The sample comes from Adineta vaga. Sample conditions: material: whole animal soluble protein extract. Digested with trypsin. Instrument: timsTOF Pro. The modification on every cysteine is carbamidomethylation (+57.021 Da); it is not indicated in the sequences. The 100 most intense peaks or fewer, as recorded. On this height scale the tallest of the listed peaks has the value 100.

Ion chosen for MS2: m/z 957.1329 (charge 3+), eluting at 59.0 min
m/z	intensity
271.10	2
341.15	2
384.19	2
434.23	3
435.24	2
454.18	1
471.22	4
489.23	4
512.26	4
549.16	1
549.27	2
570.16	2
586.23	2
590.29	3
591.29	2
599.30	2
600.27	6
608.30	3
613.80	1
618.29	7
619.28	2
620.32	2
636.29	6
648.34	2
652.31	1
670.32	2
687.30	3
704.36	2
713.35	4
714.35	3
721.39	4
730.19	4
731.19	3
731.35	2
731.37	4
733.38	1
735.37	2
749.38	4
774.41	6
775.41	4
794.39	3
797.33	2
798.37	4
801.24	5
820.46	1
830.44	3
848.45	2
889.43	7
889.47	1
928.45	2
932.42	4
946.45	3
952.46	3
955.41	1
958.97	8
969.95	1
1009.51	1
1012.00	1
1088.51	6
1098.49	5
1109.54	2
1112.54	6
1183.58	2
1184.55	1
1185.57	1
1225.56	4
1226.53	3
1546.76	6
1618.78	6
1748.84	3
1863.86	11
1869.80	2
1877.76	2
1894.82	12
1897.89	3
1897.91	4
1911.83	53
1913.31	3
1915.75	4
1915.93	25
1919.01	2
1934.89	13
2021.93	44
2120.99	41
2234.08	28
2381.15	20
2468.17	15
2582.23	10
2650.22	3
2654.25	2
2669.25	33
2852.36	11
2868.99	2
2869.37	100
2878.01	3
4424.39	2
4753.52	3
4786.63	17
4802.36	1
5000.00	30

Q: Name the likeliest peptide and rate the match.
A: SISNSFLVSADMAHAIHPNYSSLHDR
Probability correct: 99%
Also possible: none

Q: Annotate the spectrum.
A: 384.19: b4-H2O, 471.22: b5-H2O, 489.23: b5, 608.30: a6, 618.29: b6-H2O, 619.28: b6-NH3, 636.29: b6, 721.39: a7, 731.37: b7-H2O, 749.38: b7, 820.46: a8, 830.44: b8-H2O, 848.45: b8, 932.42: y16++, 1088.51: y9, 1225.56: y10, 1546.76: y13, 1748.84: y15, 1863.86: y16, 1934.89: y17, 2021.93: y18, 2120.99: y19, 2234.08: y20, 2381.15: y21, 2468.17: y22, 2582.23: y23, 2669.25: y24, 2869.37: prec

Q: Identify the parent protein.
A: Aspartyl aminopeptidase (EDS130_LOCUS3704, A0A813T6X6, Adineta ricciae), residues 327 to 352 (other genes whose proteins hold it: 1).

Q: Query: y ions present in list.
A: y9, y10, y13, y15, y16, y17, y18, y19, y20, y21, y22, y23 and y24.

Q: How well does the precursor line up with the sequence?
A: The mass error is +5.4 ppm, as the calculated m/z is 957.1277.

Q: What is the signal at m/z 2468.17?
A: m/z 2468.17 corresponds to y22, i.e. the last 22 residues (SFLVSADMAHAIHPNYSSLHDR), charge 1+.